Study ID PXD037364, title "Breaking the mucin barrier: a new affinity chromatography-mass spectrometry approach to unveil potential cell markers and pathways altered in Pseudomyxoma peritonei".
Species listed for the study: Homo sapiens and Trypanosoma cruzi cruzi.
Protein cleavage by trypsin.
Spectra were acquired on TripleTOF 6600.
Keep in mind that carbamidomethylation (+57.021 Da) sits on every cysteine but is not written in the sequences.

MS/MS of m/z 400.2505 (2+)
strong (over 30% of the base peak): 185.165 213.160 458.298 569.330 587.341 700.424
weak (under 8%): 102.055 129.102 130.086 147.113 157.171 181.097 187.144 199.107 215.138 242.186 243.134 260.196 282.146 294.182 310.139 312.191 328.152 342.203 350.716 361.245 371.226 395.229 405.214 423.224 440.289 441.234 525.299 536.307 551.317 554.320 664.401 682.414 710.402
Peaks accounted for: 147.11 (y_1+), 260.20 (y_2+), 361.25 (y_3+), 458.30 (y_4+), 587.34 (y_5+), 700.42 (y_6+), 350.72 (y_6++), 213.16 (b_2+), 342.20 (b_3+), 129.10 (y_1-H2O+), 130.09 (y_1-NH3+), 242.19 (y_2-H2O+), 440.29 (y_4-H2O+), 569.33 (y_5-H2O+), 682.41 (y_6-H2O+), 185.17 (a_2+), 181.10 (int(PT-H2O)), 187.14 (int(TL-CO)), 199.11 (int(PT)), 215.14 (int(TL)), 243.13 (int(LE)), 294.18 (int(PTL-H2O)), 310.14 (int(EPT-H2O)), 312.19 (int(PTL)), 328.15 (int(EPT)), 441.23 (int(LEPT)), 102.06 (immonium E)
Sequence: VLEPTLK
Confidence: 99%
Modified residues: none | Elemental formula: C37H66N8O11 | From protein: Vitamin D-binding protein (GC, P02774) | Organism: Homo sapiens